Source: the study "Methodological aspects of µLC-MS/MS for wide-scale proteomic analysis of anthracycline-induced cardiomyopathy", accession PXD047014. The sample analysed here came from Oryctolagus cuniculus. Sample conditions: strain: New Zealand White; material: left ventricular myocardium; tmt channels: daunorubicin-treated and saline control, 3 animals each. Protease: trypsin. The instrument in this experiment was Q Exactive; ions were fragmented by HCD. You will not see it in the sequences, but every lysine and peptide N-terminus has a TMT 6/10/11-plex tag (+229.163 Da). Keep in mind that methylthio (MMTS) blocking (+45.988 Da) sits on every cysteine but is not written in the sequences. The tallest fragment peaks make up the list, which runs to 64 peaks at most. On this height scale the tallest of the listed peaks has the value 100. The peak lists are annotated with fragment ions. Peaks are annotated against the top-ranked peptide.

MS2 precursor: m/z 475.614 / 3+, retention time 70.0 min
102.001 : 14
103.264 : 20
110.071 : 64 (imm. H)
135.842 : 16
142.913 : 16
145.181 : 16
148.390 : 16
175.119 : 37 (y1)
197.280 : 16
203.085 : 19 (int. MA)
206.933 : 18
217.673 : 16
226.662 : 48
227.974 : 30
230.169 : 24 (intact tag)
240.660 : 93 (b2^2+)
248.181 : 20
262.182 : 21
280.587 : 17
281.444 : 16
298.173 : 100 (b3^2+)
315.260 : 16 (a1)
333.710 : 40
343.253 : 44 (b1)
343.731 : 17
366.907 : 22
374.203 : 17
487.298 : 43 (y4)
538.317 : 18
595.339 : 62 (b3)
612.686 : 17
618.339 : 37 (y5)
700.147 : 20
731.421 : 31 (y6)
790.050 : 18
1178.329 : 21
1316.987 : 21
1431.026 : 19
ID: LHDVLMALQR (0.99)
Mods: only the fixed ones
Molecular formula: C60[13C]4H110N17[15N]O16S
Intensity explained: 52%
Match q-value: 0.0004
Measured neutral mass: 1423.820 Da